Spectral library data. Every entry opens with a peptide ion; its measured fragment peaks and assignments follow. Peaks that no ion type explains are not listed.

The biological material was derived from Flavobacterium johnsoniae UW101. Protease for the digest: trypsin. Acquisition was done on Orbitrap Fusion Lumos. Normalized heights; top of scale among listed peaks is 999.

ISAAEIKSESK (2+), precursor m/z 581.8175
<pre>
1049.544 / 999 = y10
1031.538 / 107 = y10-H2O
962.511 / 782 = y9
944.503 / 154 = y9-H2O
891.475 / 858 = y8
820.438 / 619 = y7
802.427 / 128 = y7-H2O
691.397 / 446 = y6
673.384 / 90 = y6-H2O
578.313 / 518 = y5
525.277 / 797 = y10(2+)
481.760 / 497 = y9(2+)
472.239 / 255 = b5
450.219 / 351 = y4
446.243 / 305 = y8(2+)
359.156 / 305 = internal SAAE
272.123 / 145 = internal AAE
254.149 / 408 = b3-H2O
234.144 / 631 = y2
230.113 / 151 = internal SAA
201.123 / 412 = b2
183.112 / 313 = b2-H2O
173.128 / 465 = a2
159.076 / 108 = internal SA
147.112 / 197 = y1
130.086 / 131 = y1-NH3
129.102 / 480 = y1-H2O
</pre>
Confidence: almost certain, 99%

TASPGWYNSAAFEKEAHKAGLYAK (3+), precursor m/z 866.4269
<pre>
1720.890 / 173 = y16
1562.824 / 276 = y14
1491.790 / 265 = y13
1345.717 / 334 = y12 M+1
1344.724 / 325 = y12
1215.680 / 342 = y11
1170.083 / 631 = y21(2+) M+1
1169.577 / 401 = y21(2+)
1161.073 / 170 = y21-NH3(2+)
1121.056 / 578 = y20(2+)
1112.547 / 153 = y20-NH3(2+)
1093.049 / 628 = y19(2+) M+1
1092.545 / 326 = y19(2+)
1087.586 / 435 = y10
1069.577 / 221 = y10-H2O
999.506 / 934 = y18(2+)
990.992 / 187 = y18-NH3(2+)
958.546 / 534 = y9
917.972 / 737 = y17(2+)
909.462 / 405 = y17-NH3(2+)
887.508 / 537 = y8
860.951 / 423 = y16(2+)
847.370 / 160 = b16-NH3(2+)
817.936 / 268 = y15(2+) M+1
817.438 / 161 = y15(2+)
781.920 / 265 = y14(2+)
780.060 / 412 = y21(3+)
750.450 / 627 = y7
622.356 / 410 = y6
551.319 / 333 = y5
504.223 / 179 = internal PGWY
428.192 / 184 = internal SPGW
381.213 / 369 = y3
344.156 / 158 = internal NSAA
341.160 / 760 = internal PGW
260.123 / 386 = b3
244.107 / 317 = internal GW
242.113 / 484 = b3-H2O
230.112 / 156 = internal SAA
218.150 / 395 = y2
185.092 / 194 = internal SP
173.092 / 999 = b2
159.091 / 888 = W immonium
157.096 / 343 = internal SP-CO
</pre>
Confidence: almost certain, 99%

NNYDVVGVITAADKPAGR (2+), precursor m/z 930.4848
<pre>
1631.882 / 69 = y16
1468.807 / 196 = y15
1353.784 / 124 = y14
1254.714 / 615 = y13
1155.647 / 999 = y12
1138.624 / 37 = y12-NH3
1098.623 / 159 = y11
999.557 / 578 = y10
886.473 / 279 = y9
844.383 / 42 = b8-NH3
785.425 / 114 = y8
762.340 / 32 = b7
745.313 / 55 = b7-NH3
714.391 / 75 = y7
688.294 / 65 = b6-NH3
643.352 / 69 = y6
606.252 / 173 = b5
589.226 / 100 = b5-NH3
578.327 / 39 = y12(2+)
578.257 / 70 = a5
528.325 / 602 = y5
507.184 / 306 = b4
492.207 / 36 = internal NYDV
490.156 / 206 = b4-NH3
400.230 / 182 = y4
393.140 / 39 = internal NYD
392.156 / 115 = b3
378.165 / 49 = internal YDV
279.096 / 36 = internal YD
278.112 / 37 = internal NY
229.093 / 347 = b2
212.066 / 89 = b2-NH3
201.098 / 39 = a2
175.120 / 28 = y1
</pre>
Confidence: almost certain, 99%